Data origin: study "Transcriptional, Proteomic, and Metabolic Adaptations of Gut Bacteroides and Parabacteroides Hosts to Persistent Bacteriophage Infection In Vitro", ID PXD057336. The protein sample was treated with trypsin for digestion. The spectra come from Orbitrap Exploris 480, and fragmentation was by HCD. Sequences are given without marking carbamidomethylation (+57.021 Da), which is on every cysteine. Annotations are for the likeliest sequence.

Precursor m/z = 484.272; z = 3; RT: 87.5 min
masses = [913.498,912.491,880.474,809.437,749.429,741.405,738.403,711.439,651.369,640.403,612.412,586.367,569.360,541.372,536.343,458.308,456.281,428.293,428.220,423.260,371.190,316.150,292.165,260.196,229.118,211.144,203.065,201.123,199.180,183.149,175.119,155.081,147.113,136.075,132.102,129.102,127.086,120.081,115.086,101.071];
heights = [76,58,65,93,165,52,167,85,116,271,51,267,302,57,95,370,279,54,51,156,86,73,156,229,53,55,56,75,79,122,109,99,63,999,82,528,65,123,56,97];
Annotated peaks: 101.071 immonium Q, 127.086 a2, 136.075 immonium Y, 155.081 b2, 175.119 y1, 458.308 y4, 586.367 y5, 749.429 y6, 912.491 y7
Top candidate: GPIASIYYQGLLR, almost certain
Mods: none; Formula: C68H107N17O18; Share of listed intensity explained: 37%; Cleavages seen: 6 of 12; Precursor neutral mass: 1449.794 Da
Apparently also in the isolation window: KVDLLAASDLYKL/3 at m/z 483.62, with 132.102 y1, 260.196 y2, 423.260 y3, 456.281 b4, 536.343 y4, 640.403 b6, 651.369 y5, 711.439 b7, 738.403 y6, 809.437 y7, 880.474 y8, 913.498 b9